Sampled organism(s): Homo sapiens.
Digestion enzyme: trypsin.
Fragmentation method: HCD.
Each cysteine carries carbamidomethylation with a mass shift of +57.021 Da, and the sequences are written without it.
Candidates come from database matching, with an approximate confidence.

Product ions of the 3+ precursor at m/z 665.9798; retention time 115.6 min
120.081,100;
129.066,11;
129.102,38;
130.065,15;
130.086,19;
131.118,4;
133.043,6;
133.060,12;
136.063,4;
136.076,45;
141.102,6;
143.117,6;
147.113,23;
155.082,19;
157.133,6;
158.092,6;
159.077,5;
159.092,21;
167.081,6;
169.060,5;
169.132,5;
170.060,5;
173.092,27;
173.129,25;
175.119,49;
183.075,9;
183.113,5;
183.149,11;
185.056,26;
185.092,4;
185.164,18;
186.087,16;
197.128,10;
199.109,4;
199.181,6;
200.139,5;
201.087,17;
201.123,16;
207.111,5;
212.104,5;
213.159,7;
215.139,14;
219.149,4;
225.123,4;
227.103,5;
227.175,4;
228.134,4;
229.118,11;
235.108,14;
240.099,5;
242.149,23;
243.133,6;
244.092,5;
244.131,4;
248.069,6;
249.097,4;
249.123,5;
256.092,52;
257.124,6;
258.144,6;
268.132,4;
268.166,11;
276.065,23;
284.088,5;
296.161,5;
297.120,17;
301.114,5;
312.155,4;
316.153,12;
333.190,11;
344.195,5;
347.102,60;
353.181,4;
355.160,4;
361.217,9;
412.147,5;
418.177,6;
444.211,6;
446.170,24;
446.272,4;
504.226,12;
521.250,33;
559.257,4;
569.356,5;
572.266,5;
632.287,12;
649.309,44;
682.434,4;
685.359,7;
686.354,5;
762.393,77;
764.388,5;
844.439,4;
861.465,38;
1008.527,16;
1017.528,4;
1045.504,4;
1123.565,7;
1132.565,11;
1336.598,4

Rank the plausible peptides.
DCAVIEGQDFVLQCSVR (firm, 99%)

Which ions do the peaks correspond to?
y1+ (175.119); y3+ (361.217); y4+ (521.250); y5+ (649.309); y6+ (762.393); y7+ (861.465); y8+ (1008.527); y9+ (1123.565); b2+ (276.065); b3+ (347.102); b4+ (446.170); b5+ (559.257); y1-NH3+ (158.092); y3-NH3+ (344.195); y4-NH3+ (504.226); y5-NH3+ (632.287); y5-H2O++ (316.153); y7-NH3+ (844.439); a2+ (248.069); a4+ (418.177); int VI-CO (185.164); int GQ (186.087); int VI (213.159); int IE-CO (215.139); int IE-H2O (225.123); int LQ (242.149); int IE (243.133); int QD (244.092); int GQD (301.114); immonium F (120.081); immonium C(cam) (133.043)

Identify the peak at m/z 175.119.
The peak at m/z 175.119 is the ion y1+, which here means the last residue (R), charge 1+.

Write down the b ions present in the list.
b2, b3, b4 and b5.

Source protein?
Myosin light chain kinase, smooth muscle (MYLK, Q15746), residues 522 to 538.

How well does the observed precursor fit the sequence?
Against the calculated m/z of 665.9803, the error is -0.7 ppm.